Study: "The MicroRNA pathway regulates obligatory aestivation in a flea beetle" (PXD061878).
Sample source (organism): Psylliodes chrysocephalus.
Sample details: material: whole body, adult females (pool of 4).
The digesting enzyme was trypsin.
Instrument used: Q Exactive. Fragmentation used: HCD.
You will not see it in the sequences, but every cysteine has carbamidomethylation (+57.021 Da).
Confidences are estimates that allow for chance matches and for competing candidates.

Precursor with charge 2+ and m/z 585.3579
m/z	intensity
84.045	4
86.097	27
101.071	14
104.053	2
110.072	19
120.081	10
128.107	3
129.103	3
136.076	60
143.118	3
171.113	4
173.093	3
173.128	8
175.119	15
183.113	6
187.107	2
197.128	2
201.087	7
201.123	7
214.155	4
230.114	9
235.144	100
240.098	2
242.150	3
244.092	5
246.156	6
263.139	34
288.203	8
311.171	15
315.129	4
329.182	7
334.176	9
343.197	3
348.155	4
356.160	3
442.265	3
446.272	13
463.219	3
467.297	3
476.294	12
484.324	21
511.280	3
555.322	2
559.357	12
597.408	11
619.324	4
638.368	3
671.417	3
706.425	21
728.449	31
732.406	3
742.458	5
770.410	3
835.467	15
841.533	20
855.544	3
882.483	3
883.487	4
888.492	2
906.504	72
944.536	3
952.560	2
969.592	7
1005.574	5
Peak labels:
y6: 728.449
L/I immonium: 86.097
y4: 484.324
y7: 841.533
b3-18: 311.171
y1: 175.119
Q immonium: 101.071
y5: 597.408
a2: 173.128
b3: 329.182
y8: 969.592
b2: 201.123
b2-18: 183.113
Q-17 immonium: 84.045
y4-17: 467.297
b4: 442.265
internal TQI: 343.197
y8-17: 952.560
M immonium: 104.053
Candidates:
#1 VTQIMLPLVR (confidence 0.99)
Modifications: none
Calculated mass: 1168.7002 Da
Precursor mass error: +0.9 ppm
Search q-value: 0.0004
Precursor neutral mass: 1168.701 Da
Order taken from the database: V1-T2, P7-V9
Another precursor seems to contribute: YVAEFLSLAR, 2+, precursor 584.82. Ions: y2 246.156, b2 263.139, b3 334.176, y4 446.272, b4 463.219, y5 559.357, y6 706.425, y7 835.467, y8 906.504, y9 1005.574